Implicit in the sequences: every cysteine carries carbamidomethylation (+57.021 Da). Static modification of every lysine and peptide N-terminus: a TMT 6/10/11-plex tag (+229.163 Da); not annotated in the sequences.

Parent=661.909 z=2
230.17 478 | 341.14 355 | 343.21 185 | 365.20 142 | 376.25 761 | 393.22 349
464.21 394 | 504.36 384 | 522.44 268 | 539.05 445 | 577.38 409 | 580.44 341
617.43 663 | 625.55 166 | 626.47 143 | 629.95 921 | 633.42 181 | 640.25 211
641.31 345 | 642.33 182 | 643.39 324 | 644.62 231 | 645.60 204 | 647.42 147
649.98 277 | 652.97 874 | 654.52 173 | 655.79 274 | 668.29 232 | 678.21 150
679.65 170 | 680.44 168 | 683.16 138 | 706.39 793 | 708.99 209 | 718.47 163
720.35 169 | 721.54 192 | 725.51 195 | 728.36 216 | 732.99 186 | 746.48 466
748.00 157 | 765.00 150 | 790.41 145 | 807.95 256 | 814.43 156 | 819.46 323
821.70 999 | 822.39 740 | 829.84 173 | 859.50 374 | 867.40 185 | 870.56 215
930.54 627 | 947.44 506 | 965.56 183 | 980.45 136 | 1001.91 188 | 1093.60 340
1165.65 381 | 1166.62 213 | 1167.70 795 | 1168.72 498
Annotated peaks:
a1: 365.20
y1: 376.25
b1: 393.22
b2: 464.21
y2: 504.36
b3: 577.38
y3: 617.43
p-H2O²⁺: 652.97
b4: 706.39
y4: 746.48
b5: 819.46
y5: 859.50
y6: 930.54
b6: 947.44
Call: YALELQK
Est. probability: 0.99
Modified residues: only the fixed ones | Backbone bonds with an ion: 6 of 6 | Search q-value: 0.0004 | Source protein: Alkaline phosphatase, tissue-nonspecific isozyme (ALPL, P05186) | Position in protein: 39-45 | Precursor neutral mass: 1321.803 Da | Stretches of unproven order: none

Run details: The sample derives from Homo sapiens. The digesting enzyme was trypsin. Data were collected with CID fragmentation on Orbitrap Fusion. Low-resolution MS/MS; allow 0.5 m/z on fragment masses.